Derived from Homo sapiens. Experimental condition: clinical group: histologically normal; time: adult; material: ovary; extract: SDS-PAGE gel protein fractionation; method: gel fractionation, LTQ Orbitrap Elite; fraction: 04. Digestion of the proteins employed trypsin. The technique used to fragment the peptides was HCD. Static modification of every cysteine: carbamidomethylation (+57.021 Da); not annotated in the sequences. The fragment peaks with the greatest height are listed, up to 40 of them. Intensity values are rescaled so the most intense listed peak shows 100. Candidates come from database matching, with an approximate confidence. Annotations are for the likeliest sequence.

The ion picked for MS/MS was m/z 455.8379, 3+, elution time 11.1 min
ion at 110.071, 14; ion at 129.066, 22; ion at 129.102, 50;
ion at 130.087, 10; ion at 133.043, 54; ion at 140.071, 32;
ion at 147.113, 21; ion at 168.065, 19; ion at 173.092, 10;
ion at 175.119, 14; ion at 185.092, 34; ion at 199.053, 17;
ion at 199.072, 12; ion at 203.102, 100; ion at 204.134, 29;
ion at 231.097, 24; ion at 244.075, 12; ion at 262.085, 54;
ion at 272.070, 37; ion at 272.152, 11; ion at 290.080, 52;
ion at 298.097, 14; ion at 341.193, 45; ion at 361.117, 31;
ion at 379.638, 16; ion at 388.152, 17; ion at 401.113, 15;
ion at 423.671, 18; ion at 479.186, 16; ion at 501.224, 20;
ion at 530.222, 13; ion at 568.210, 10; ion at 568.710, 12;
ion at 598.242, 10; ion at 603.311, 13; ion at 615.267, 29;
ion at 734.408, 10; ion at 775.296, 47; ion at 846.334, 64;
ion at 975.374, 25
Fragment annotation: immonium H (110.07); y1-H2O (129.10); y1-NH3 (130.09); immonium C(cam) (133.04); y1 (147.11); a2 (203.10); y2 (204.13); b2 (231.10); int. EC-CO (262.09); int. EC-H2O (272.07); int. EC (290.08); int. CH (298.10); y3 (341.19); int. CEA (361.12); y6-NH3 2+ (379.64); y6 2+ (388.15); y7 2+ (423.67); y8-H2O 2+ (479.19); y4 (501.22); y9 2+ (568.21); y9 2+ isotope (568.71); y5-NH3 (598.24); y5 (615.27); y6 (775.30); y7 (846.33); y8 (975.37)
Candidate: TECEACNCHGK
ID confidence: almost certain, 99%
Alternatives: none in contention
PTMs: only the fixed ones
Formula: C50H80N18O21S3
Error: +0.8 ppm
Cleavages seen: 9 of 10
Protein's organism: Homo sapiens
Neutral mass: 1364.492 Da